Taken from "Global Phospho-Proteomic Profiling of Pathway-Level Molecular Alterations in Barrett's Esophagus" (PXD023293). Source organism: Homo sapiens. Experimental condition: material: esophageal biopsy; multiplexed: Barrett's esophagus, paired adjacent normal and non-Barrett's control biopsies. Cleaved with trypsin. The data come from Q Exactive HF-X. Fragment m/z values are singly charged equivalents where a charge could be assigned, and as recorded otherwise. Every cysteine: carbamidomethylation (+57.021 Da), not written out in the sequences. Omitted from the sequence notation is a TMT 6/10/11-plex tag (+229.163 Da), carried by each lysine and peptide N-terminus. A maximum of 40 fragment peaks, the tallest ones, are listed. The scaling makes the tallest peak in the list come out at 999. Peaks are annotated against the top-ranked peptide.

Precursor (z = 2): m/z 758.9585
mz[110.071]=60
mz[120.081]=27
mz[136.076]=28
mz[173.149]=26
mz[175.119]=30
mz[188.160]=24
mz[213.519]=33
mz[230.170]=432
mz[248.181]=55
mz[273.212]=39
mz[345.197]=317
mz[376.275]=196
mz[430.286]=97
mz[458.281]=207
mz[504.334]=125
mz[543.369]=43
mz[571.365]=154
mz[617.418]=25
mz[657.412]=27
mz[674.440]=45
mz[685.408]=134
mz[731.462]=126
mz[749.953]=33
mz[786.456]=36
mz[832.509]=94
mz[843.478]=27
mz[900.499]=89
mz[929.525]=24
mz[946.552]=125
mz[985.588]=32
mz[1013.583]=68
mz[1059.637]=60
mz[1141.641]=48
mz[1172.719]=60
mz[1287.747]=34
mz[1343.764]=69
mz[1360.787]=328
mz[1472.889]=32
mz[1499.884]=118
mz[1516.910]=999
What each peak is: 1516.910 is prec, 230.170 is whole tag, 345.197 is b1, 458.281 is b2, 376.275 is y1, 571.365 is b3, 685.408 is b4, 731.462 is y5, 946.552 is y7, 504.334 is y2, 430.286 is a2, 832.509 is y6, 900.499 is b7, 1013.583 is b8, 1059.637 is y8, 1172.719 is y9, 1141.641 is b9, 674.440 is y4, 543.369 is a3, 786.456 is b5, 749.953 is prec-H2O++, 985.588 is a8, 657.412 is y4-NH3, 843.478 is b6, 617.418 is y3, 929.525 is y7-NH3
Possible peptides: {"DLLNTGGIQK": 0.99}
Molecular formula: C61[13C]8H119N15[15N]2O20 | Calculated monoisotopic mass: 1515.9026 Da | Precursor error: -0.1 ppm | Intensity explained: 80% | From protein: Plakophilin-2 (PKP2, Q99959) | Protein positions: 812-821 | Protein's organism: Homo sapiens | Order not fixed by the main ion series: none